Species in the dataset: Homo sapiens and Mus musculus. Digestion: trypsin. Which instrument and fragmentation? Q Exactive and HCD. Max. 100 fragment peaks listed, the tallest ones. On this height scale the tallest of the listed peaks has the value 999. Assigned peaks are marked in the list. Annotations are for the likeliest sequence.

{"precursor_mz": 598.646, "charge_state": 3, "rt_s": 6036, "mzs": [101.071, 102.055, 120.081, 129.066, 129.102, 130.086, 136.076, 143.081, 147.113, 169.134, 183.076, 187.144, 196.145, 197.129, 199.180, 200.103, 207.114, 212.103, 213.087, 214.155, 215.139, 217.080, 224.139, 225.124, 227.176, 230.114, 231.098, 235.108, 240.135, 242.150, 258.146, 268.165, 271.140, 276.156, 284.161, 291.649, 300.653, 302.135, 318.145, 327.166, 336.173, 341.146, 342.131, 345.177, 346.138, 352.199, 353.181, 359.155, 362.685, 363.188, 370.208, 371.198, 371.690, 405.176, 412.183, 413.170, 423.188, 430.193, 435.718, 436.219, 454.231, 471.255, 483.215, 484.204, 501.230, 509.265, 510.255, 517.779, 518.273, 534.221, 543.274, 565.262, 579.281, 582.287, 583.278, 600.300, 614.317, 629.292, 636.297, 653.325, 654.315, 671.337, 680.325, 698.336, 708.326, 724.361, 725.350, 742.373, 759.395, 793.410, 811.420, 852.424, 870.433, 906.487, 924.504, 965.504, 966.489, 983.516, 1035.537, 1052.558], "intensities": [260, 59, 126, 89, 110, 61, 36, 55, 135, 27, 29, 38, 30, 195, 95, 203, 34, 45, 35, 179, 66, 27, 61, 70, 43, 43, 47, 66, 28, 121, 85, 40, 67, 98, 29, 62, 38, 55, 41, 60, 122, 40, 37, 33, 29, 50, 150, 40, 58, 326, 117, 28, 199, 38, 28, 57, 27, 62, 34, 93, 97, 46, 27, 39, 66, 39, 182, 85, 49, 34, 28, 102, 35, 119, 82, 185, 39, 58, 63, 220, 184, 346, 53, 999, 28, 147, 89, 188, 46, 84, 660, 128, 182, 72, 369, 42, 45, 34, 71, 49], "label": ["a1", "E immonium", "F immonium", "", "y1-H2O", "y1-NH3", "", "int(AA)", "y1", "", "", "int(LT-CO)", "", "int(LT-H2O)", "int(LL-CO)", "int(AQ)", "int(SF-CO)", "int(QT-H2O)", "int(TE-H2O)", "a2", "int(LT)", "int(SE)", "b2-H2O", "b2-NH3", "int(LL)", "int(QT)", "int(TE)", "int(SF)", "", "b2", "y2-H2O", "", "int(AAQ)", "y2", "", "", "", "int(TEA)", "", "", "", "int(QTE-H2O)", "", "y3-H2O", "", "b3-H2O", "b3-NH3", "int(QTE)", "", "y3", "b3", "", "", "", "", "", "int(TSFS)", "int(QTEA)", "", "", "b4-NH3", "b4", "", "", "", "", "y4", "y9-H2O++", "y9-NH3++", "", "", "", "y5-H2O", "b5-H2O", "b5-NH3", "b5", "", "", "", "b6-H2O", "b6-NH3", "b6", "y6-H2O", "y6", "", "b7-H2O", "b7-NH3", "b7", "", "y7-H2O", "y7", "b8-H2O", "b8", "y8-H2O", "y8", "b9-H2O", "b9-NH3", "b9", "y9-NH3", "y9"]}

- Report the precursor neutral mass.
  The neutral mass is 1792.916 Da, from (m/z − 1.00728) × 3.

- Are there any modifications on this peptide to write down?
  No reportable modification.

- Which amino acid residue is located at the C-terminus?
  K, that is, lysine.

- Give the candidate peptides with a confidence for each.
  QIQTEAAQLLTSFSEK (confidence 99%)

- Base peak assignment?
  Peak m/z 698.336 -> y6: the last 6 residues (TSFSEK), charge 1+.

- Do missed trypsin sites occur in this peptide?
  Missed cleavages: none.

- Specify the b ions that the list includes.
  b2, b3, b4, b5, b6, b7, b8 and b9.

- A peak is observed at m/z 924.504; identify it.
  m/z 924.504 represents y8, namely the last 8 residues (LLTSFSEK), charge 1+.